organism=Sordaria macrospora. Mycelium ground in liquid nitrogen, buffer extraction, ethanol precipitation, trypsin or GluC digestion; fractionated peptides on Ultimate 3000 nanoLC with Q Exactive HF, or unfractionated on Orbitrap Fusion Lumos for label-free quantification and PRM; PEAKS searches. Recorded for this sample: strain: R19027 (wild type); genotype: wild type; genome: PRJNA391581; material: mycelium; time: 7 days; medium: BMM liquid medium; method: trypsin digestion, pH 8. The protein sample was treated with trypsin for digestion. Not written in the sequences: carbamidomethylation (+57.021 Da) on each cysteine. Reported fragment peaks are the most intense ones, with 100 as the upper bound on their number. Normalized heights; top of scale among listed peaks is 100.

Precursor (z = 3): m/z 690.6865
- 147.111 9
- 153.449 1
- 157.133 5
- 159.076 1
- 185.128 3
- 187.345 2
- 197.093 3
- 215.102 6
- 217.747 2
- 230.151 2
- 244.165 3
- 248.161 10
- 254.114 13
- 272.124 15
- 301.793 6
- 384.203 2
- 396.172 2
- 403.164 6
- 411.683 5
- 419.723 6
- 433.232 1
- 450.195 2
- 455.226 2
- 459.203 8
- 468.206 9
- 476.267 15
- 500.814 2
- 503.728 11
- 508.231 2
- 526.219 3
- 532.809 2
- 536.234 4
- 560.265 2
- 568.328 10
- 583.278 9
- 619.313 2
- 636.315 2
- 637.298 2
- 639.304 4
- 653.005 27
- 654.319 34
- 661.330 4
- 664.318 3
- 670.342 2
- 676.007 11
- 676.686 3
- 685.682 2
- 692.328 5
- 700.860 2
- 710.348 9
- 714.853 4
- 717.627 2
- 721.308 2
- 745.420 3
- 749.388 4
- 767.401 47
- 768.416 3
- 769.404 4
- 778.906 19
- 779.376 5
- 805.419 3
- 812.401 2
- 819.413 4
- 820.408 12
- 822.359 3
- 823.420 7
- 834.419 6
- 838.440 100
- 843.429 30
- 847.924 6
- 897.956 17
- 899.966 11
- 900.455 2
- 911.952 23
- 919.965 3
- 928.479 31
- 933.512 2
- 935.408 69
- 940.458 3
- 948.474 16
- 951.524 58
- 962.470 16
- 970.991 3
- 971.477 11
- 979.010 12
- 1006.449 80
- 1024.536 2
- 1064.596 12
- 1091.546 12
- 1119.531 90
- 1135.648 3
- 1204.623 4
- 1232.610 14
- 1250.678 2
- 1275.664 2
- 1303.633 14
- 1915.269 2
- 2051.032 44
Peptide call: none found
Measured neutral mass: 2069.038 Da